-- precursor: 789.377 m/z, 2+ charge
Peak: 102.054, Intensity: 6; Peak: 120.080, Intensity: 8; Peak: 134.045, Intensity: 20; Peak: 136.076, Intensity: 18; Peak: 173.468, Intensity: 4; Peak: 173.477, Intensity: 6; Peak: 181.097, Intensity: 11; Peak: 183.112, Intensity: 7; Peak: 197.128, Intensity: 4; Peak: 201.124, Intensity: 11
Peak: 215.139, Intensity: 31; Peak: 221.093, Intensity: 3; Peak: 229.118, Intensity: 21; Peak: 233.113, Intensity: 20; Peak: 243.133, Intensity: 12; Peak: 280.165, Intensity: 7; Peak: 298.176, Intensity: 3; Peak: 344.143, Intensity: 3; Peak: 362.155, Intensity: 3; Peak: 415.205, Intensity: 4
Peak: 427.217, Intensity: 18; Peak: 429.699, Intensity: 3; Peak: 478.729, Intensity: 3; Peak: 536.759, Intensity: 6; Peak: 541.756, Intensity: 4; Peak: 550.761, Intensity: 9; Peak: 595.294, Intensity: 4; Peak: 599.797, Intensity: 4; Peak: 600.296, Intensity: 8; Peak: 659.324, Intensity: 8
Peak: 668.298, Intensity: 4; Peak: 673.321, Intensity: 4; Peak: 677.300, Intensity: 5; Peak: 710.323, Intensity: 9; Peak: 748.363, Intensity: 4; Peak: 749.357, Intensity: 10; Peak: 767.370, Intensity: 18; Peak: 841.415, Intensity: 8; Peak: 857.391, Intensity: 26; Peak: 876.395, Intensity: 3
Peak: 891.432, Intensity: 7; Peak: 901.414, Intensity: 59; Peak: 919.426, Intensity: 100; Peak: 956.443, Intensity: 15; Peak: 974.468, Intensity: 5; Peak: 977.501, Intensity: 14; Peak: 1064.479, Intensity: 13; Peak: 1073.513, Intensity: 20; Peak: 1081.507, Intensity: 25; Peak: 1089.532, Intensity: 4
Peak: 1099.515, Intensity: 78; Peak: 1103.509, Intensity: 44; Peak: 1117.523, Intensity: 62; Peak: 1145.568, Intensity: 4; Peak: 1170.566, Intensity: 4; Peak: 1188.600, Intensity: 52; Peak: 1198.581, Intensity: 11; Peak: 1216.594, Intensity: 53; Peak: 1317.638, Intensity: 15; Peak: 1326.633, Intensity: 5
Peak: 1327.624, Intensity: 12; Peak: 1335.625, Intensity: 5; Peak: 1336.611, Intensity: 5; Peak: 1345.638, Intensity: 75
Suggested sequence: EIFDSRGNPTVEVD
Confidence in the match: confident
PTMs: none | Chemical formula: C67H104N18O26 | Calculated monoisotopic mass: 1576.7369 Da | Share of listed intensity explained: 71% | Bond coverage: 8 of 13 | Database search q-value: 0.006 | Species: Homo sapiens
Matched peaks:
* 102.054 = a1
* 120.080 = imm. F
* 134.045 = y1
* 183.112 = internal TV-H2O
* 201.124 = internal TV
* 215.139 = a2
* 229.118 = internal VE
* 233.113 = y2
* 243.133 = b2
* 280.165 = internal PTV-H2O
* 298.176 = internal PTV
* 344.143 = y3-H2O
* 362.155 = y3
* 415.205 = internal SRGN
* 427.217 = internal PTVE
* 599.797 = b11-H2O^2
* 659.324 = y6
* 673.321 = b12^2
* 748.363 = b6
* 891.432 = a8
* 901.414 = b8-H2O
* 919.426 = b8
* 1073.513 = y10
* 1089.532 = a10
* 1099.515 = b10-H2O
* 1117.523 = b10
* 1188.600 = a11
* 1198.581 = b11-H2O
* 1216.594 = b11
* 1317.638 = a12
* 1327.624 = b12-H2O
* 1335.625 = y12
* 1345.638 = b12

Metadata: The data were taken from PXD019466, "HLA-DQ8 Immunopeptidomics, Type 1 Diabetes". This one is from Homo sapiens. The sample: material: B lymphoblastoid cells (EBV-transformed), HLA-DQ8 immunopurified peptides; extract: anti-HLA-DQ immunoaffinity, acid elution. No protease step here; the peptides were measured undigested. The data come from Orbitrap Fusion.